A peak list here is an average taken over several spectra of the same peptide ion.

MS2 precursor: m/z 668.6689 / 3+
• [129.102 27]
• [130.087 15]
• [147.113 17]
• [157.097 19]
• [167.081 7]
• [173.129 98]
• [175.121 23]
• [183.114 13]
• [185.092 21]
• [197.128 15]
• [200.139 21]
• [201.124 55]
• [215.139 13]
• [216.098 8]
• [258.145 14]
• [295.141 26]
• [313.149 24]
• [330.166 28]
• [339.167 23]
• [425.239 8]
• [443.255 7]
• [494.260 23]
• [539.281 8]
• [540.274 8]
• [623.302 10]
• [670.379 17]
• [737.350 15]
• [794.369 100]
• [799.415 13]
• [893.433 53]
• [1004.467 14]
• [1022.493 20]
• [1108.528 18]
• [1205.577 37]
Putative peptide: TVELNLEPSQVGNEFAEK
P(correct): 99%
Other contenders: none
Calculated mass: 2002.9848 Da
Matched intensity: 86%
Protein: NAD-dependent protein deacylase (cobB, P75960)
Position in protein: 236-253
Annotation: 129.102 (y1-H2O), 130.087 (y1-NH3), 147.113 (y1), 157.097 (int VG), 167.081 (int PS-H2O), 173.129 (a2), 183.114 (b2-H2O), 185.092 (int PS), 201.124 (b2), 216.098 (int SQ), 258.145 (y2-H2O), 295.141 (int PSQ-H2O), 313.149 (int PSQ), 330.166 (b3), 425.239 (b4-H2O), 443.255 (b4), 494.260 (y4), 539.281 (b5-H2O), 540.274 (b5-NH3), 623.302 (y5), 670.379 (b6), 737.350 (y6), 794.369 (y7), 799.415 (b7), 893.433 (y8), 1004.467 (y9-NH3), 1108.528 (y10), 1205.577 (y11)

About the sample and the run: The sample was taken from Escherichia coli. Peptide fragmentation: HCD.